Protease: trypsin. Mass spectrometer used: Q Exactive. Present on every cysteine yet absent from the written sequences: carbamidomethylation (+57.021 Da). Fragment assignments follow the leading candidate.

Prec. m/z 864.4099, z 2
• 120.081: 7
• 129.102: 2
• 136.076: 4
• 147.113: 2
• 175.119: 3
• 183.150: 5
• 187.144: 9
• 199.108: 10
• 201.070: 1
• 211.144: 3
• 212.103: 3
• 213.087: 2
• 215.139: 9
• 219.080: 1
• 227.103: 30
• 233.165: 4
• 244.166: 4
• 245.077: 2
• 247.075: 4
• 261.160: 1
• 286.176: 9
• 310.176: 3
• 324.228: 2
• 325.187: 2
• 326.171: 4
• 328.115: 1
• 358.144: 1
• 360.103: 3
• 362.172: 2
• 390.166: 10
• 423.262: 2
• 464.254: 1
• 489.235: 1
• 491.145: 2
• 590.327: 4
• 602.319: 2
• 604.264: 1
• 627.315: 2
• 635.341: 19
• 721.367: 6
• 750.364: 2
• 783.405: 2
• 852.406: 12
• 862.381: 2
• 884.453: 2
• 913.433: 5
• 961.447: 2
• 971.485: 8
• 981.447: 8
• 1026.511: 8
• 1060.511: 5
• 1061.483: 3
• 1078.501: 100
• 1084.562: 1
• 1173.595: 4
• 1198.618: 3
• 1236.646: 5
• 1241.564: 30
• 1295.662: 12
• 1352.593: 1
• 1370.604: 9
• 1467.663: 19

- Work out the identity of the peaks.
  175.119  y1 +R
590.327  y5
721.367  y6 +M
852.406  y7 +M
981.447  y8 +E
1078.501  y9 +P
1241.564  y10 +Y
1370.604  y11 +E
1467.663  y12 +P
261.160  b2 +LF
1061.483  y9-NH3
1352.593  y11-H2O
233.165  a2
199.108  int. PE-CO
201.070  int. MS-H2O
219.080  int. MS
227.103  int. PE
358.144  int. PEM
390.166  int. PEY
120.081  imm(F)
136.076  imm(Y)

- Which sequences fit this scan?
  LFPEYPEMMSNTLR
Estimated confidence: very high, 99%
Looks chimeric with: TIAFPNISTGVYGYPK, 2+, precursor 864.45. Ions: y1 147.113, b2 215.139, y2 244.166, b3 286.176, y4 464.254, y5 627.315, y7 783.405, y8 884.453, y9 971.485, y10 1084.562, y11 1198.618, y12 1295.662